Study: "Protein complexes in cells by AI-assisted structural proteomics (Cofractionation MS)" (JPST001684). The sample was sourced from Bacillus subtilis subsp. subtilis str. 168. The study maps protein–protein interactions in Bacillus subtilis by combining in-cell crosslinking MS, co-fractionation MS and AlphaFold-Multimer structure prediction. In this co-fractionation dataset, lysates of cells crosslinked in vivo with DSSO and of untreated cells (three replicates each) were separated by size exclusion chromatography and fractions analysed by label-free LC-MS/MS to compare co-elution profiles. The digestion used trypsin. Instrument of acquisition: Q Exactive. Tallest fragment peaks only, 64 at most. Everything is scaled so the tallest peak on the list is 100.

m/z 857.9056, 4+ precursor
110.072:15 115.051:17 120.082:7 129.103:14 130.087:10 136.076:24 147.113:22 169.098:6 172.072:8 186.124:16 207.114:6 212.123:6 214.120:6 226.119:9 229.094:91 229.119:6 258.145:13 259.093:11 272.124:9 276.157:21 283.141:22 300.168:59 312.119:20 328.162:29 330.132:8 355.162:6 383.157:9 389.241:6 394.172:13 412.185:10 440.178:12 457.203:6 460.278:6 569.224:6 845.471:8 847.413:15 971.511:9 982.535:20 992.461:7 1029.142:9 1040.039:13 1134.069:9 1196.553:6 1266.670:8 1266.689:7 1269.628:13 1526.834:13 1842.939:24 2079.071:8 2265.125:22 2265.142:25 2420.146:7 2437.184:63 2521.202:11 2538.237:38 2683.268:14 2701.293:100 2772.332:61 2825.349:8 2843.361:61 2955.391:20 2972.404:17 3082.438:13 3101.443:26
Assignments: {"147.113": "y1", "276.157": "y2", "389.241": "y3", "460.278": "y4", "845.471": "y7", "982.535": "y8", "1266.689": "y11", "1526.834": "y13", "1842.939": "y16", "971.511": "y17++", "2079.071": "y18", "1040.039": "y18++", "2265.125": "y20", "2437.184": "y22", "2538.237": "y23", "1269.628": "y23++", "2701.293": "y24", "2772.332": "y25", "2843.361": "y26", "2972.404": "y27", "3101.443": "y28", "115.051": "b2", "229.094": "b3", "328.162": "b4", "457.203": "b5", "129.103": "y1-H2O", "130.087": "y1-NH3", "258.145": "y2-H2O", "2420.146": "y22-NH3", "2521.202": "y23-NH3", "2683.268": "y24-H2O", "2825.349": "y26-H2O", "2955.391": "y27-NH3", "440.178": "b5-NH3", "569.224": "b6-NH3", "300.168": "a4", "172.072": "internal GN", "186.124": "internal NV-CO", "214.120": "internal NV", "229.119": "internal VE", "259.093": "internal EE", "272.124": "internal EAA", "312.119": "internal EEA-H2O", "330.132": "internal EEA", "110.072": "immonium H", "120.082": "immonium F", "136.076": "immonium Y"}
Candidate sequences: {"GGNVEEAAYTGDGEHVNSDFLNGLHKQEAIEK": "99%"}
Modifications: none; Elemental formula: C146H222N42O54; Calculated monoisotopic mass: 3427.5917 Da; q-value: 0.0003; Protein match: Leucine--tRNA ligase (leuS, P36430); Taxon: Bacillus subtilis; Order not fixed by the main ion series: G11-D12, G13-E14, N17-D19, F20-L21, N22-L24, K26-E28